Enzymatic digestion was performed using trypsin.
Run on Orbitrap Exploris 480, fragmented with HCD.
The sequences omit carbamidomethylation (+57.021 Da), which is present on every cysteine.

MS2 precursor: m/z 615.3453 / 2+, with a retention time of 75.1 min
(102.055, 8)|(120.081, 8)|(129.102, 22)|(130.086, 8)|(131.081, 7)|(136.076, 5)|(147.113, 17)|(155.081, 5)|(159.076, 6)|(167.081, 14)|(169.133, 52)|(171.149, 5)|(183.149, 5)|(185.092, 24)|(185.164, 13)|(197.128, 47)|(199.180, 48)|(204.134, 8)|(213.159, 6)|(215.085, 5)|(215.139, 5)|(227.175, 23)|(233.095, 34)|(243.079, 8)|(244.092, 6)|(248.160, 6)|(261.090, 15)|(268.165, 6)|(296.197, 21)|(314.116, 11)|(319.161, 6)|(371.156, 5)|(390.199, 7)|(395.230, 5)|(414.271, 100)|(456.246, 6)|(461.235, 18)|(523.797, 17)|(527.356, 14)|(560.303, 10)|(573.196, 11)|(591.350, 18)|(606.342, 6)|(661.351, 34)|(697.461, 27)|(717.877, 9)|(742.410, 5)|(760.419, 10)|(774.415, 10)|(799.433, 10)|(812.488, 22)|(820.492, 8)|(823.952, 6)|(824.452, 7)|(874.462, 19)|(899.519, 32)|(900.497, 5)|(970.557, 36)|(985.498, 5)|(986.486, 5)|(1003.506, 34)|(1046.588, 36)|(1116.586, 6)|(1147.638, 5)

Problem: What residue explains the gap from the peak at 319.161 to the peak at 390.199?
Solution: Gap of 71.038 observed, consistent with residue mass 71.037 for alanine (A).

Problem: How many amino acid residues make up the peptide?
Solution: Length: 12 residues.

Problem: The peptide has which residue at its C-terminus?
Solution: Residue: lysine (K).

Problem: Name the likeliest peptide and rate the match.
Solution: LLENVTVAADGK
Assignment confidence: 0.90
Also possible: none close

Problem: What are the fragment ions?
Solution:
102.06  imm(E)
129.10  y1-H2O
130.09  y1-NH3
147.11  y1
199.18  a2
204.13  y2
227.18  b2
244.09  internal ADG
319.16  y3
390.20  y4
456.25  internal LENV
461.24  y5
560.30  y6
661.35  y7
742.41  y8-H2O
760.42  y8
874.46  y9
985.50  y10-H2O
986.49  y10-NH3
1003.51  y10
1116.59  y11